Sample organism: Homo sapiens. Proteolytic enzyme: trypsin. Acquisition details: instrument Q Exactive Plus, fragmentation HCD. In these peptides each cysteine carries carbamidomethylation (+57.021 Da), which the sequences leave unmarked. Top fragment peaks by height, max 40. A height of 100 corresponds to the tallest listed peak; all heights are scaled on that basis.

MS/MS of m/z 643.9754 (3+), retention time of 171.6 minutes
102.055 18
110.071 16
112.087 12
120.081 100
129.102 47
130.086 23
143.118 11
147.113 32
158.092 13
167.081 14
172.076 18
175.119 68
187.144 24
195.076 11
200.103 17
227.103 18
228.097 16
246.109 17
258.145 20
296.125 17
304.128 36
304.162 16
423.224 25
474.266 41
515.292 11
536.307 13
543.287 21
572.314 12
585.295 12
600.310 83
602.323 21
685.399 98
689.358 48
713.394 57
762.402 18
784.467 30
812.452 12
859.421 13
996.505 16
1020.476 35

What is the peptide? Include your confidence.
RVGTEGLVDS(ph)FSQGLER
Certainty: 98%

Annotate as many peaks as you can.
ion	m/z
Imm-E	102.055
Imm-R-NH3	112.087
b2-NH3 2+	120.081
y1-NH3	158.092
y1	175.119
int. VGT	258.145
y2	304.162
y4	474.266
a5	515.292
b5	543.287
a6	572.314
y5-NH3	585.295
b6	600.310
y5	602.323
a7	685.399
y6	689.358
b7	713.394
b10-H3PO4	996.505
y9-H3PO4	1020.476

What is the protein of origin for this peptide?
Serine/threonine-protein phosphatase 6 regulatory subunit 2 (PPP6R2, O75170), residues 280 to 296.

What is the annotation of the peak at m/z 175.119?
What appears at m/z 175.119 is y1, namely the last residue (R), charge 1+.